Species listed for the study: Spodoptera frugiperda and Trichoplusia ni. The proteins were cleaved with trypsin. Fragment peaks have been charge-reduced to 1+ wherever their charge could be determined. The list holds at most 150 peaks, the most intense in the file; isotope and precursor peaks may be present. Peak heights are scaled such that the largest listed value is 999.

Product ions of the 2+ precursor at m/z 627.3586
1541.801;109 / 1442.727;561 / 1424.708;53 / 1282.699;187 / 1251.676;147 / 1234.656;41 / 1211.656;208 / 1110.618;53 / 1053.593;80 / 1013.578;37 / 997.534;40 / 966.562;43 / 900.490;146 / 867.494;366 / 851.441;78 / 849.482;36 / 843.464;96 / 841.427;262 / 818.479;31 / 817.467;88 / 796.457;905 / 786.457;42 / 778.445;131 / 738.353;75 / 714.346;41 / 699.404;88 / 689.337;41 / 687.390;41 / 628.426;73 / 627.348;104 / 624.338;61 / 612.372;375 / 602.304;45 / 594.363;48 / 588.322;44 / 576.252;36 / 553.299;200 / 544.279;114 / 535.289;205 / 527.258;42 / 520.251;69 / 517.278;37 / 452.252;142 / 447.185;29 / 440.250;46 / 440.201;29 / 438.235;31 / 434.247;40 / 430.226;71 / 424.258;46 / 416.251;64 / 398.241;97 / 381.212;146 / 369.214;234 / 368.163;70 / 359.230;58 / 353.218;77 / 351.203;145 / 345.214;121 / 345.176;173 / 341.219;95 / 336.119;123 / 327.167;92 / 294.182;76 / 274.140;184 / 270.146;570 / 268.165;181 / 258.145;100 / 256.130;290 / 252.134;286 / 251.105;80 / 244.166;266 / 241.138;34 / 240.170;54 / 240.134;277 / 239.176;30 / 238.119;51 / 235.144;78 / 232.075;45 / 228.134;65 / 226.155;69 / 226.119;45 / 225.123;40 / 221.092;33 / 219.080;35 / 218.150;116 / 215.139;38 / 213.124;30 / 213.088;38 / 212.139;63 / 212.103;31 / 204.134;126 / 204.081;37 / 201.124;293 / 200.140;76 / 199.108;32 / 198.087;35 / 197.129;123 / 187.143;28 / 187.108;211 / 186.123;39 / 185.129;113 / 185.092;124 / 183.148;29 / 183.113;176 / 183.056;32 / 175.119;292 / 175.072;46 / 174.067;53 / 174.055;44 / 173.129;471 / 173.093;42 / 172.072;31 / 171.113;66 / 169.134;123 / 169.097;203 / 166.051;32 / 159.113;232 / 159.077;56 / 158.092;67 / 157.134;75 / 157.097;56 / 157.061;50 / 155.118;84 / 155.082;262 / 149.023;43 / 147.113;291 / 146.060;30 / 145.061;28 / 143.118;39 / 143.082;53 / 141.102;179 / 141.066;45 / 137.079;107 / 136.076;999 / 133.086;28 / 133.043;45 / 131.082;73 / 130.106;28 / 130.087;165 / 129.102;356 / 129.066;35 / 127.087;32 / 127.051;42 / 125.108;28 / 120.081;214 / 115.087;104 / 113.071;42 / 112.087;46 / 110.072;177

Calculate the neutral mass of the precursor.
1252.703 Da, i.e. (m/z − 1.00728) × 2.

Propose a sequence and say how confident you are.
LSSVAPSPVATPK
How sure: 0.99
Other candidates: n/a

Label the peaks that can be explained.
129.102 (y1-18), 130.087 (y1-17), 130.106 (y1-18 isotope), 147.113 (y1), 173.129 (a2), 183.113 (b2-18), 201.124 (b2), 226.155 (y2-18), 238.119 (internal APS-18), 240.134 (internal SVA-18), 241.138 (internal SVA-18 isotope), 244.166 (y2), 256.130 (internal APS), 258.145 (internal SVA), 268.165 (internal VAP), 270.146 (b3-18), 274.140 (internal SSV), 345.176 (internal SSVA), 345.214 (y3), 369.214 (b4-18), 381.212 (internal PSPV), 398.241 (y4-18), 416.251 (y4), 434.247 (y9^2), 440.250 (b5-18), 452.252 (internal PSPVA), 553.299 (internal PSPVAT), 594.363 (y6-18), 612.372 (y6), 624.338 (b7-18), 699.404 (y7), 778.445 (y8-18), 796.457 (y8), 849.482 (y9-18), 867.494 (y9), 966.562 (y10), 1053.593 (y11)

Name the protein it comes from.
SFRICE_002823 (SFRICE_002823, A0A2H1V631, Spodoptera frugiperda), residues 525 to 537 (not unique: other genes encoding it, 1).

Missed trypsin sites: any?
Zero.

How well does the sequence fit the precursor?
Theoretical m/z 627.3586; mass error 0.0 ppm.